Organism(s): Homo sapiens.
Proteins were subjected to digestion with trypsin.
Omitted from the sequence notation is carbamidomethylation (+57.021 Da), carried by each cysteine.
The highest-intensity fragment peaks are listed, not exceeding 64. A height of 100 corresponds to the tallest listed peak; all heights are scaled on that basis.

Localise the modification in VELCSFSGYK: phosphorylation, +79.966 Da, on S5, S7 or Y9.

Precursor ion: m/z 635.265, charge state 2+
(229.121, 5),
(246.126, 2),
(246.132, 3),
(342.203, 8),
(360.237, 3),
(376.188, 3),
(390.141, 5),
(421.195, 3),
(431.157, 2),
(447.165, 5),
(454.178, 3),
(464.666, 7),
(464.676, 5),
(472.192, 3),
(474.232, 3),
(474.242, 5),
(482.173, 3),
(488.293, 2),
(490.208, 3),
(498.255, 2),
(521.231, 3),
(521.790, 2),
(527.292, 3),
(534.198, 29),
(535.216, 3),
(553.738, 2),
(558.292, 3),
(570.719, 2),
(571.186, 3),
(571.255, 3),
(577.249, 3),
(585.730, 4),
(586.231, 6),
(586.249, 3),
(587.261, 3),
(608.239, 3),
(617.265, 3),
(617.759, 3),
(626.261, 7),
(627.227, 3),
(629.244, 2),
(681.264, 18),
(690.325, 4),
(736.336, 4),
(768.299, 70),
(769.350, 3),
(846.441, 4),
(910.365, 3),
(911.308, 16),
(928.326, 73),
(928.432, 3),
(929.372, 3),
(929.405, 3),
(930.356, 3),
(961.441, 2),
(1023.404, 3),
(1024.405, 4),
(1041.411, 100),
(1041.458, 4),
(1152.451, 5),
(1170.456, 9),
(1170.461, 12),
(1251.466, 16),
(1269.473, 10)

When tested against y(2) at 390.141 and y(3) at 447.165, the placement at Y9 holds and the placement at S7 does not. y(3) at 447.165, y(4) at 534.198 and y(5) at 681.264 can be matched with the modification on Y9, but not with it on S5. With the modification at Y9, the peptide reads VELCSFSGY[Phospho]K.

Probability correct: 99%
Annotated peaks: 229.121 = b(2), 342.203 = b(3), 390.141 = y(2), 447.165 = y(3), 464.666 = y(7)++, 482.173 = internal CSFS, 534.198 = y(4), 571.255 = b(5)-H2O, 585.730 = y(9)++, 626.261 = parent-H2O++, 681.264 = y(5), 736.336 = b(6), 768.299 = y(6), 911.308 = y(7)-NH3, 928.326 = y(7), 1023.404 = y(8)-H2O, 1024.405 = y(8)-H2O isotope, 1041.411 = y(8), 1152.451 = y(9)-H2O, 1170.456 = y(9)